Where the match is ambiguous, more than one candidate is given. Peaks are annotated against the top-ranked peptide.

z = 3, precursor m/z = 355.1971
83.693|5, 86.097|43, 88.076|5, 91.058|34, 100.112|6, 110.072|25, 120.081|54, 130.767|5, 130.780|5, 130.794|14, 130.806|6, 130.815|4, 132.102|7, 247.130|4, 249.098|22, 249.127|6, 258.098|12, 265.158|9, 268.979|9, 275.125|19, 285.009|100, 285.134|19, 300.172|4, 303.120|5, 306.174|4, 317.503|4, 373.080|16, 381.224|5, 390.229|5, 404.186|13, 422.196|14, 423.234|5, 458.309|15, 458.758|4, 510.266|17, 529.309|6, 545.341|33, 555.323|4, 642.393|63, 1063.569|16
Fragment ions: 132.10 = y1 +L, 458.31 = y4 +AVR, 545.34 = y5 +S, 642.39 = y6 +P, 390.23 = y7^2 +H, 458.76 = y8^2 +H, 306.17 = y8^3, 285.13 = b2 +FH, 422.20 = b3 +H, 381.22 = y7-18^2, 404.19 = b3-18, 247.13 = int(HH-28), 275.13 = int(HH), 86.10 = imm(L/I), 110.07 = imm(H), 120.08 = imm(F)
Peptide call: FHHPSAVRL 0.99
PTMs: none
Precursor mass error: -2.7 ppm
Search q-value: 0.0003
Protein match: Forkhead box protein N2 (FOXN2, P32314)
Protein's organism: Homo sapiens
Precursor neutral mass: 1062.569 Da

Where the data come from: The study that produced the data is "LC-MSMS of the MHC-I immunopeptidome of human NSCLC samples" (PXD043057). Species sampled: Homo sapiens. Conditions of this sample: material: lung tumor tissue; clinical group: non-small cell lung carcinoma; extract: MHC class I immunoprecipitation (W6/32), eluted peptides. Peptides analyzed as is, no protease digest. Analysis was carried out on orbitrap.